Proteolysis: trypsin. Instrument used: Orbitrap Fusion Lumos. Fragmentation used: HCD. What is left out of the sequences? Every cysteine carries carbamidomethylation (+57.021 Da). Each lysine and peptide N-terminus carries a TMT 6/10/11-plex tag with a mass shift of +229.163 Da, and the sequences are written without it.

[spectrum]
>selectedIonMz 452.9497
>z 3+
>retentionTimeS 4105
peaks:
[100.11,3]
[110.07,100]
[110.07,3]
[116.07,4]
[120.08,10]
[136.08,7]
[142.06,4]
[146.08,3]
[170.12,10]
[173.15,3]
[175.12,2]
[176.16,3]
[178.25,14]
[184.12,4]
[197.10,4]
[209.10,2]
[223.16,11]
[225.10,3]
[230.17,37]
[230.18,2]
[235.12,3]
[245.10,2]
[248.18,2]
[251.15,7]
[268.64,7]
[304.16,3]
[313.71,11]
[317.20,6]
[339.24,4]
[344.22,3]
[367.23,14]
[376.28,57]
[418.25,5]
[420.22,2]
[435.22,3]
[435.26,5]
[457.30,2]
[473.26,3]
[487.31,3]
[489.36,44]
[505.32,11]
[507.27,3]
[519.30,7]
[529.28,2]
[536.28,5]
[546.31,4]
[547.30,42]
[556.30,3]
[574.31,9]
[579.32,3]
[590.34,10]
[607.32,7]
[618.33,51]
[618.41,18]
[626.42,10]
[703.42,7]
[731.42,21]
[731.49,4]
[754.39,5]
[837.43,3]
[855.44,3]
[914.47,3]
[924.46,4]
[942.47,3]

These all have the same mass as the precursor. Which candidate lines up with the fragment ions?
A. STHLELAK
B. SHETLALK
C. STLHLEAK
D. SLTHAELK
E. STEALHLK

E (STEALHLK). b and y ions that find a matching peak: 3 for A, 3 for B, 3 for C, 4 for D and 9 for E.

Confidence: almost certain
Annotated peaks:
110.07	H immonium
223.16	int LH-28
230.17	whole tag
251.15	int LH
313.71	y3^2+
317.20	b1
376.28	y1
418.25	b2
489.36	y2
519.30	a3
529.28	b3-18
547.30	b3
590.34	a4
618.33	b4
626.42	y3
703.42	a5
731.42	b5